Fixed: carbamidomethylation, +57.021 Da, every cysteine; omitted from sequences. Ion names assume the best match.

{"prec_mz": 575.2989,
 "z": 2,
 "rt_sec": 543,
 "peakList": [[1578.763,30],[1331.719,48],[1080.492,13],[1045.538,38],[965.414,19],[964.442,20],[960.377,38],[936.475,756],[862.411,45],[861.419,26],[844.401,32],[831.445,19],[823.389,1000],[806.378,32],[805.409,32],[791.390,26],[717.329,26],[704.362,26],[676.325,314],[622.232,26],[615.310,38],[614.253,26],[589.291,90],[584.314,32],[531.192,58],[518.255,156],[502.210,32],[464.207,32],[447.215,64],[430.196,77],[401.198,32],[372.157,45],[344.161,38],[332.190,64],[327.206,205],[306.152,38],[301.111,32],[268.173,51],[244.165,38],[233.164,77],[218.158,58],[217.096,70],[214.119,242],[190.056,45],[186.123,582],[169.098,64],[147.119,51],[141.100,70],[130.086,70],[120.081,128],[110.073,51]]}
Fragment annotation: 332.190 [y3 +NAK], 447.215 [y4 +D], 518.255 [y5 +A], 589.291 [y6 +A], 676.325 [y7 +S], 823.389 [y8 +F], 936.475 [y9 +I], 214.119 [b2 +NV], 327.206 [b3 +I], 130.086 [y1-NH3], 430.196 [y4-NH3], 806.378 [y8-NH3], 615.310 [b6-NH3], 186.123 [a2], 301.111 [int(ADN)], 120.081 [imm(F)]
Best match: NVIFSAADNAK
Certainty: 99%
Could also be: none
Precursor mass error: +0.6 ppm; Matched intensity: 74%; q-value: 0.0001; Measured neutral mass: 1148.583 Da

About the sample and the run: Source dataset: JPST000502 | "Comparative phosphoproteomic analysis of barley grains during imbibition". The study asks how after-ripening, which reduces grain dormancy, changes phosphosignaling in barley embryos during water imbibition. Freshly harvested and after-ripened half-grains were imbibed for 0, 1, 3 and 10 h, and the phosphoproteomes of the dissected embryos were compared. Experimental condition: organism: Hordeum vulgare; strain: Golden Promise; material: embryo; extract: phosphopeptide enrichment (HAMMOC, titania). The enzyme used for digestion was trypsin. Tandem mass spectra were obtained on TripleTOF 5600.